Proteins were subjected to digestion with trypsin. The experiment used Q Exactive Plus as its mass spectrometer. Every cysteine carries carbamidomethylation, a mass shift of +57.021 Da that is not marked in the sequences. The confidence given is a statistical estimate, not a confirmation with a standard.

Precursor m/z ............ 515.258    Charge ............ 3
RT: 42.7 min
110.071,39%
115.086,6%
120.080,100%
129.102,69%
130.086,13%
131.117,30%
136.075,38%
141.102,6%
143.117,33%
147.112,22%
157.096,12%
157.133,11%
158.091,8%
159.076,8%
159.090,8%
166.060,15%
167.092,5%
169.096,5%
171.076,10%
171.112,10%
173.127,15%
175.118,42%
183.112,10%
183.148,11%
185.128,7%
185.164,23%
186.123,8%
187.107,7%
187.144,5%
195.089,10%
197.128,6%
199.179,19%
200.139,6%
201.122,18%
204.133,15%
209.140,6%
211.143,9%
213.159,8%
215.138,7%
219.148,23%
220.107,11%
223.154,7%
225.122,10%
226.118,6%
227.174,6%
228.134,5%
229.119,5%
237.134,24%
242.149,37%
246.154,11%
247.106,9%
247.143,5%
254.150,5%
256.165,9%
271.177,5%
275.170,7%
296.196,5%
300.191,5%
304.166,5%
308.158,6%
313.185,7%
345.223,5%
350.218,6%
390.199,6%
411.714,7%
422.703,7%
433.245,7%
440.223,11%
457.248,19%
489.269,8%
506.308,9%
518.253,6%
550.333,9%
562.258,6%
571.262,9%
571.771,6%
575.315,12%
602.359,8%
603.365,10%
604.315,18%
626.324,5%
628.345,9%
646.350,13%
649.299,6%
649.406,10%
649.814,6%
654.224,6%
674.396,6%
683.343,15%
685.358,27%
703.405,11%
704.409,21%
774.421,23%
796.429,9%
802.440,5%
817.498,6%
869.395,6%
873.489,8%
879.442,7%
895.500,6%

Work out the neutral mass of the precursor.
In daltons, 1542.752, from (m/z − 1.00728) × 3.

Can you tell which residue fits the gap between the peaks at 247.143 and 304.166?
For a gap of 57.023, the match is glycine (G), with residue mass 57.021.

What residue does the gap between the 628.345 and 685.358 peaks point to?
A gap of 57.013 fits glycine (G), residue mass 57.021.

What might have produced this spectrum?
  VFGVFDGHGGPEVAR (confidence 0.90)

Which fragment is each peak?
imm(H): 110.07
imm(F): 120.08
y1-NH3: 158.09
y1: 175.12
a2: 219.15
y2: 246.15
b2: 247.14
b3: 304.17
y3: 345.22
y8++: 411.71
y9++: 440.22
y4-NH3: 457.25
y11-H2O++: 562.26
y11++: 571.26
y6: 628.35
b13++: 649.81
y7: 685.36
y9: 879.44